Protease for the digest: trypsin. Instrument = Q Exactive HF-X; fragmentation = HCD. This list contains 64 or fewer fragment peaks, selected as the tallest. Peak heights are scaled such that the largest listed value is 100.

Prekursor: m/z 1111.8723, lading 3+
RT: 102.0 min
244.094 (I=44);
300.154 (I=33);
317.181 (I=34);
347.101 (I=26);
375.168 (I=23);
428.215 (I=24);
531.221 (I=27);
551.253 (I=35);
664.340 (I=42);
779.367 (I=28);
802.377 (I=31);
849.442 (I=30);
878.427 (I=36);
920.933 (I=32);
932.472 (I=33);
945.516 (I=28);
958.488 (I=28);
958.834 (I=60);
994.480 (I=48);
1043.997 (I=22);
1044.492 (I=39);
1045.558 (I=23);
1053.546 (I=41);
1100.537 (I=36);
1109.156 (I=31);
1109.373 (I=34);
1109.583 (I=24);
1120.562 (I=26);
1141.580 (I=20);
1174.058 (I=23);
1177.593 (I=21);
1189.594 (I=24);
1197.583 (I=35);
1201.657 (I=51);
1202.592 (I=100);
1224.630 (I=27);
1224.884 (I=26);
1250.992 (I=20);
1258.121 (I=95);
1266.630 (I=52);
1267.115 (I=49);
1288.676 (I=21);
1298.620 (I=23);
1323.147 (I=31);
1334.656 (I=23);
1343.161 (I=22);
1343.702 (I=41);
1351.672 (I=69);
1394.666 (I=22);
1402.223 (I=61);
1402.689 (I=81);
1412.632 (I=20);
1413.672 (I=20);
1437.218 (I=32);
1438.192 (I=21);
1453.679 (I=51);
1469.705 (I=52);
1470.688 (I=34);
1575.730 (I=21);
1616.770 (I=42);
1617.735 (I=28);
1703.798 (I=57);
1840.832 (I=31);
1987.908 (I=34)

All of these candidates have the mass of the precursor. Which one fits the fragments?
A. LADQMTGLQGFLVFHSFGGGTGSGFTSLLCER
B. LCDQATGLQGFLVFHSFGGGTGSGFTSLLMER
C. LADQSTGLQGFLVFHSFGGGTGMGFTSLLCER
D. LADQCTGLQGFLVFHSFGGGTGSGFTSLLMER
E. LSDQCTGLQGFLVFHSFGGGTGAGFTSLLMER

Answer: D
Matched b and y ions per candidate: 3 for A, 21 for B, 3 for C, 24 for D and 3 for E.

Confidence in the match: high
Identified fragments: y7 849.442 | y9 1053.546 | y11 1197.583 | y12 1298.620 | y15 1469.705 | y16 1616.770 | y17 1703.798 | y18 1840.832 | y18(2+) 920.933 | y19 1987.908 | y19(2+) 994.480 | y20(2+) 1043.997 | y21(2+) 1100.537 | y22(2+) 1174.058 | y23(2+) 1202.592 | y24(2+) 1266.630 | y25(2+) 1323.147 | y26(2+) 1351.672 | y27(2+) 1402.223 | y28(2+) 1453.679 | b3 300.154 | b4 428.215 | b5 531.221 | b8 802.377 | y14-18 1394.666 | y24-17(2+) 1258.121 | y26-17(2+) 1343.161 | int(DQC) 347.101 | int(CTGL) 375.168 | y20(2+) isotope 1044.492